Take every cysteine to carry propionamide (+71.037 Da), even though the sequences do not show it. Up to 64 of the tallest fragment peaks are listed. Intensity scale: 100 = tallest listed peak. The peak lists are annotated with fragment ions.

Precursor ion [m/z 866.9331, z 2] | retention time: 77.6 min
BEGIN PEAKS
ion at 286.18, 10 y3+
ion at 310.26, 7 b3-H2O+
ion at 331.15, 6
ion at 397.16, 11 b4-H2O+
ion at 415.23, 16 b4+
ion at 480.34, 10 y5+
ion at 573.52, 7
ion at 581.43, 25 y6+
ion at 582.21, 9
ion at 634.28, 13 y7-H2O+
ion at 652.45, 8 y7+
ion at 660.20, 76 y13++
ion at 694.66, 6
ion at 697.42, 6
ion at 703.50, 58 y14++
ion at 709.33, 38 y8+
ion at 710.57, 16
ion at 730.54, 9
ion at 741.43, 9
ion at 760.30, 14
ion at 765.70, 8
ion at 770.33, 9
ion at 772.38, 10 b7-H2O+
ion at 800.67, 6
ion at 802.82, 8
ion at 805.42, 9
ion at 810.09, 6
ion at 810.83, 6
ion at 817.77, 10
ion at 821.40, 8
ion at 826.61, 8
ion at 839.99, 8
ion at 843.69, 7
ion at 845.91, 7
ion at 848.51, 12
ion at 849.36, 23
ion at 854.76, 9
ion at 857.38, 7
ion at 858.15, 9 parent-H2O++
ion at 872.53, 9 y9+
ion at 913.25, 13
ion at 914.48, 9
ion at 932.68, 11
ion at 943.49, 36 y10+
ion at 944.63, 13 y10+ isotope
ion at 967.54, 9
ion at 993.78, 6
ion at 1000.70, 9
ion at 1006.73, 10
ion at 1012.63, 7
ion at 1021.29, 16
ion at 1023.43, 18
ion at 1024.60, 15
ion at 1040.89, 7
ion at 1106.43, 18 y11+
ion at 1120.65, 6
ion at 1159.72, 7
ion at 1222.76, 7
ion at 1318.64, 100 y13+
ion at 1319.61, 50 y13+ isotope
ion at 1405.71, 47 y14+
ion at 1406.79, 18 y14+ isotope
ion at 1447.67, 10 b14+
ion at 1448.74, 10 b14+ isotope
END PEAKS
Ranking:
1. LTISPDYAYGATGHPGI, 99%
Formula: C79H117N19O25
Calculated mass: 1731.8468 Da
Mass error: +2.8 ppm
Share of listed intensity explained: 61%
Measured neutral mass: 1731.852 Da

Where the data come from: The sample analysed here came from Homo sapiens. Conditions of this sample: material: neurons. Digestion: trypsin. The measurements used LTQ Orbitrap Velos as the mass spectrometer and CID for fragmentation. MS2 resolution: low (0.5 m/z tolerance).